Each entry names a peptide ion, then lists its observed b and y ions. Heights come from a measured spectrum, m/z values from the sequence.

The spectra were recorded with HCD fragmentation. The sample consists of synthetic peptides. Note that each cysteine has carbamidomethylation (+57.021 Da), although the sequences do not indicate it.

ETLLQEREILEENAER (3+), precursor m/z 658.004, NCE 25
175.119 5 y1
231.098 9 b2
304.162 5 y2
344.182 8 b3
374.167 2 y6 2+
375.199 6 y3
430.709 11 y7 2+
489.242 20 y4
500.259 8 b8 2+
556.801 5 b9 2+
613.343 4 b10 2+
618.284 30 y5
629.823 19 y10 2+
694.344 46 y11 2+
747.327 56 y6
758.374 100 y12 2+
814.916 71 y13 2+
860.411 45 y7
871.458 65 y14 2+
921.981 7 y15 2+
973.495 2 y8
999.511 12 b8
1112.595 7 b9
1225.679 2 b10

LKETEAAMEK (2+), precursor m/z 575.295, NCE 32
147.113 15 y1
242.186 23 b2
276.155 7 y2
371.229 15 b3
407.196 12 y3
478.233 10 y4
518.753 52 y9 2+
549.270 14 y5
601.319 2 b5
672.356 1 b6
678.313 8 y6
743.393 3 b7
779.360 36 y7
874.434 3 b8
908.403 100 y8
1003.477 3 b9
1036.498 6 y9

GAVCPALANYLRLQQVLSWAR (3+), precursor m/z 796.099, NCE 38
129.066 3 b2
175.119 15 y1
228.134 20 b3
246.156 3 y2
388.165 3 b4
432.235 2 y3
519.267 6 y4
556.255 1 b6
628.865 2 y10 2+
632.352 5 y5
685.407 4 y11 2+
731.420 3 y6
766.938 5 y12 2+
823.960 12 y13 2+
859.478 32 y7
916.021 20 y15 2+
951.539 19 y16 2+
987.537 5 y8
1000.065 100 y17 2+
1071.070 1 b19 2+
1080.081 16 y18 2+
1100.621 6 y9
1129.615 1 y19 2+
1369.806 1 y11

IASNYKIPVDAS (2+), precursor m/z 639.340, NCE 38
106.050 36 y1
177.087 43 y2
185.128 100 b2
272.160 13 b3
292.114 8 y3
386.203 10 b4
488.235 56 y5
549.267 19 b5
601.319 9 y6
677.362 44 b6
729.414 6 y7
790.446 25 b7
887.499 2 b8
892.477 2 y8
986.567 2 b9
1006.520 1 y9
1093.552 1 y10
1101.594 2 b10
1164.589 1 y11

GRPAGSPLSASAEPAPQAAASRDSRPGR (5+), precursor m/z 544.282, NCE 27
175.119 1 y1
214.130 1 b2
263.640 1 b6 2+
286.667 29 y5 2+
312.167 32 b7 2+
329.193 1 y3
368.709 14 b8 2+
412.225 13 b9 2+
439.241 7 b5
447.743 8 b10 2+
456.908 13 y13 3+
480.587 3 y14 3+
491.259 7 b11 2+
501.265 1 y9 2+
512.938 100 y15 3+
526.273 23 b6
526.778 3 b12 2+
536.784 1 y10 2+
555.952 16 y16 3+
572.302 1 y11 2+
579.631 19 y17 3+
591.299 5 b13 2+
608.642 44 y18 3+
632.321 15 y19 3+
636.332 1 y12 2+
661.331 23 y20 3+
684.858 13 y13 2+
699.026 2 y21 3+
720.377 3 y14 2+
736.410 11 b8
760.388 3 y23 3+
768.903 39 y15 2+
823.442 4 b9
833.424 4 y16 2+
868.943 2 y17 2+
894.479 2 b10
912.459 2 y18 2+
981.511 1 b11

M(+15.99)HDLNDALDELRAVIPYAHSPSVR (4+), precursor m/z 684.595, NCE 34
175.119 26 y1
181.113 5 y3 2+
229.640 2 y4 2+
257.110 8 b4 2+
274.187 2 y2
285.102 38 b2
341.685 40 y6 2+
361.219 2 y3
371.645 2 b6 2+
377.204 11 y7 2+
400.129 22 b3
458.272 90 y4
458.735 4 y8 2+
507.262 31 y9 2+
513.213 8 b4
522.635 5 y14 3+
545.304 100 y5
563.804 4 y10 2+
565.649 6 y15 3+
613.338 2 y11 2+
627.255 3 b5
648.857 1 y12 2+
665.365 8 y18 3+
682.363 55 y6
703.708 2 y19 3+
720.333 5 b12 2+
731.025 1 b19 3+
741.722 2 y20 3+
753.400 32 y7
755.851 19 b13 2+
760.036 2 b20 3+
779.417 3 y21 3+
783.449 3 y14 2+
792.386 3 b21 3+
805.386 28 b14 2+
813.320 4 b7
817.759 2 y22 3+
847.970 6 y15 2+
861.928 32 b15 2+
863.445 9 y23 3+
905.484 8 y16 2+
916.464 13 y8
962.026 6 y17 2+
991.986 2 b17 2+
997.545 9 y18 2+
1013.516 29 y9
1027.504 5 b18 2+
1041.431 2 b9
1055.058 5 y19 2+
1112.079 7 y20 2+
1126.600 3 y10
1168.621 3 y21 2+
1296.706 1 y12

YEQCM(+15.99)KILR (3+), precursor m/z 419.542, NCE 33
175.119 83 y1
265.195 4 y4 2+
288.203 100 y2
293.113 22 b2
338.712 8 y5 2+
401.287 100 y3
418.728 30 y6 2+
421.172 3 b3
482.757 14 y7 2+
529.382 62 y4
547.278 25 y8 2+
676.417 16 y5
836.448 21 y6

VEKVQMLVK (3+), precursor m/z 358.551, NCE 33
147.113 100 y1
229.118 5 b2
246.181 27 y2
357.213 11 b3
358.194 13 b6 2+
359.220 4 y6 2+
359.265 25 y3
423.267 9 y7 2+
456.282 5 b4
490.306 24 y4
584.340 3 b5
618.364 15 y5
717.433 31 y6

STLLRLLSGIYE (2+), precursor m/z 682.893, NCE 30
148.060 20 y1
189.087 3 b2
302.171 1 b3
311.124 100 y2
415.255 1 b4
471.293 4 b9 2+
481.229 1 y4
527.835 1 b10 2+
568.261 2 y5
571.356 6 b5
684.440 4 b6
797.524 22 b7
884.556 11 b8
941.578 36 b9
950.531 3 y8
1054.662 99 b10
1063.615 4 y9
1176.699 3 y10
1217.725 11 b11